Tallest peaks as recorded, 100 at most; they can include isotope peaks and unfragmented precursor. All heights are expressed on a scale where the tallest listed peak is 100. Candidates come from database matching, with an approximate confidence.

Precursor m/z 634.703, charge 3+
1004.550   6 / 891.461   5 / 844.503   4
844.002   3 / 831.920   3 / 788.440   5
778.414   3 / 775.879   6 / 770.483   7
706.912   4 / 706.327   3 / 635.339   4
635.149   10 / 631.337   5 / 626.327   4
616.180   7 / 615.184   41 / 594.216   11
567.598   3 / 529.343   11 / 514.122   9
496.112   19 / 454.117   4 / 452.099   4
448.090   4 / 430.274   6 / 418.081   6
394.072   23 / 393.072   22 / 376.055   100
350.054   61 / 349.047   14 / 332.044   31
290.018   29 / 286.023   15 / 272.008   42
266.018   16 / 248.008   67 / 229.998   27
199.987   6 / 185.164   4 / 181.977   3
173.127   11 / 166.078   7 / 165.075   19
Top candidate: SQLGSHPIAIQQLVAIAR
Certainty: probable
Molecular formula: C84H144N26O24 | Calculated monoisotopic mass: 1901.0847 Da | Cleavages seen: 6 of 17 | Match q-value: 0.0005 | Observed mass: 1901.087 Da
Fragment annotation:
430.274  y4
529.343  y5
706.912  y13-NH3 2+
770.483  y7
844.002  y16 2+
844.503  y16 2+ M+1
891.461  b9
1004.550  b10

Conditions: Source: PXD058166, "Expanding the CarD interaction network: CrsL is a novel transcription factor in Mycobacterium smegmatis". The sample analysed here came from Mycolicibacterium smegmatis. Conditions of this sample: material: cells; genotype: CarD-FLAG; treatment: anhydrotetracycline induction; dose: 1 ng/mL anhydrotetracycline; time: stationary phase (24 h); medium: Middlebrook 7H9 with 0.2% glycerol and 0.05% Tween 80; extract: anti-FLAG immunoprecipitation eluate. Protease for the digest: trypsin. The measurements used Orbitrap Fusion Lumos as the mass spectrometer and HCD for fragmentation.